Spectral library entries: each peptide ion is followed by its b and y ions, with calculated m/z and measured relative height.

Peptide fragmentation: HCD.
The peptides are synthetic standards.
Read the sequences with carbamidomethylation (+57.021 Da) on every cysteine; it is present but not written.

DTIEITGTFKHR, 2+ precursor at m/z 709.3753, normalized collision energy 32
175.1190 17 y1+
217.0819 21 b2+
330.1660 17 b3+
373.2088 2 y6++
423.7327 8 y7++
440.2728 7 y3+
459.2086 36 b4+
480.2747 9 y8++
544.7960 11 y9++
572.2926 3 b5+
587.3412 8 y4+
601.3380 13 y10++
651.8619 4 y11++
673.3403 2 b6+
688.3889 9 y5+
745.4104 48 y6+
846.4581 100 y7+
959.5421 52 y8+
1088.5847 53 y9+
1201.6688 5 y10+

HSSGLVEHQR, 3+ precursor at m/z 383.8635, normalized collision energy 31
175.1190 48 y1+
220.6219 36 y3++
225.0982 25 b2+
303.1775 35 y2+
334.6774 15 y5++
369.1517 29 b4+
440.2365 78 y3+
463.2462 4 y8++
482.2358 71 b5+
506.7621 10 y9++
569.2791 100 y4+
581.3042 16 b6+
668.3475 40 y5+
710.3468 6 b7+
838.4530 4 y7+

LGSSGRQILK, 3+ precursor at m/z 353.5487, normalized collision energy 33
147.1128 100 y1+
171.1128 16 b2+
187.1441 3 y3++
260.1969 32 y2+
343.6826 4 b7++
401.2507 8 y7++
444.7667 14 y8++
473.2774 47 y9++
501.3395 3 y4+
686.3580 97 b7+
714.4621 27 y6+
799.4421 40 b8+
801.4941 29 y7+

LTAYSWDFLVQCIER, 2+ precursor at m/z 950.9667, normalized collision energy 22
175.1190 15 y1+
215.1390 9 b2+
286.1761 12 b3+
304.1616 19 y2+
417.2456 10 y3+
449.2395 19 b4+
536.2715 15 b5+
577.2762 52 y4+
683.3347 4 y10++
705.3348 100 y5+
722.3508 13 b6+
726.8506 4 y11++
804.4033 79 y6+
808.3823 24 y12++
837.3777 25 b7+
843.9009 28 y13++
894.4247 7 y14++
917.4873 48 y7+
984.4462 13 b8+
1064.5558 46 y8+
1097.5303 16 b9+
1179.5826 81 y9+
1196.5986 24 b10+
1324.6572 13 b11+
1365.6620 57 y10+
1452.6940 76 y11+
1484.6879 3 b12+
1597.7720 3 b13+
1615.7573 15 y12+
1686.7944 7 y13+
1726.8146 4 b14+

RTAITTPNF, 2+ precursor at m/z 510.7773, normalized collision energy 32
166.0863 34 y1+
280.1292 10 y2+
329.1932 3 b3+
377.1819 44 y3+
428.2378 2 b8++
442.2773 11 b4+
478.2296 4 y4+
543.3250 14 b5+
644.3726 100 b6+
855.4683 28 b8+

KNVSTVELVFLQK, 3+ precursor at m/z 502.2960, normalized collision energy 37
147.1128 20 y1+
268.1656 4 y4++
275.1714 38 y2+
342.2136 28 b3+
388.2554 45 y3+
429.2456 6 b4+
530.2933 61 b5+
535.3239 100 y4+
629.3617 38 b6+
634.3923 54 y5+
747.4763 29 y6+
758.4043 51 b7+
871.4883 15 b8+
876.5189 15 y7+
970.5568 3 b9+

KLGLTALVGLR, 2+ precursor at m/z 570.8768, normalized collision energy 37
175.1190 16 y1+
242.1863 7 b2+
288.2030 1 y2+
299.2078 3 b3+
345.2245 7 y3+
412.2918 2 b4+
444.2929 9 y4+
557.3770 11 y5+
584.3766 2 b6+
628.4141 20 y6+
697.4607 2 b7+
729.4617 43 y7+
842.5458 10 y8+
899.5673 100 y9+
1012.6514 48 y10+

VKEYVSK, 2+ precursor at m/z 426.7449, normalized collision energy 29
147.1128 16 y1+
228.1707 11 b2+
234.1448 41 y2+
333.2133 15 y3+
357.2133 7 b3+
377.2107 49 y6++
496.2766 22 y4+
520.2766 8 b4+
619.3450 3 b5+
625.3192 100 y5+
706.3770 2 b6+
753.4141 51 y6+

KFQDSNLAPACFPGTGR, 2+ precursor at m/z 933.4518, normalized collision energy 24
175.1190 3 y1+
232.1404 3 y2+
276.1707 3 b2+
404.2292 5 b3+
487.2623 19 y5+
519.2562 21 b4+
634.3307 10 y6+
720.3311 4 b6+
794.3614 7 y7+
833.4152 15 b7+
865.3985 3 y8+
869.4043 8 y16++
904.4523 47 b8+
962.4512 100 y9+
1033.4884 37 y10+
1146.5724 10 y11+
1232.5729 4 b11+
1260.6154 6 y12+
1347.6473 19 y13+
1379.6412 9 b12+
1462.6743 8 y14+
1590.7329 4 y15+
1737.8013 4 y16+

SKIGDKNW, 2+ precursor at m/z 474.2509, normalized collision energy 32
205.0972 29 y1+
216.1343 100 b2+
319.1401 19 y2+
329.2183 34 b3+
430.7349 10 y7++
447.2350 18 y3+
501.2667 11 b5+
562.2620 9 y4+
619.2834 61 y5+
629.3617 12 b6+
732.3675 61 y6+
743.4046 12 b7+
860.4625 2 y7+

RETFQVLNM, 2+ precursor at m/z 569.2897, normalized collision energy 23
150.0583 15 y1+
264.1013 62 y2+
331.6665 9 b5++
377.1853 16 y3+
381.2007 29 b6++
387.1987 1 b3+
437.7427 29 b7++
476.2537 6 y4+
494.7642 13 b8++
534.2671 5 b4+
604.3123 1 y5+
662.3256 36 b5+
761.3940 89 b6+
874.4781 100 b7+
988.5211 25 b8+

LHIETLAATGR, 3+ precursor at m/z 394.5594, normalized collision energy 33
167.0977 3 y3++
175.1190 28 y1+
202.6162 2 y4++
232.1404 23 y2+
247.1421 1 b4++
251.1503 19 b2+
297.6659 3 b5++
333.1881 71 y3+
364.2343 23 b3+
404.2252 100 y4+
475.2623 77 y5+
493.2769 17 b4+
588.3464 4 y6+
594.3246 31 b5+
689.3940 13 y7+
707.4086 8 b6+
778.4457 3 b7+
818.4366 5 y8+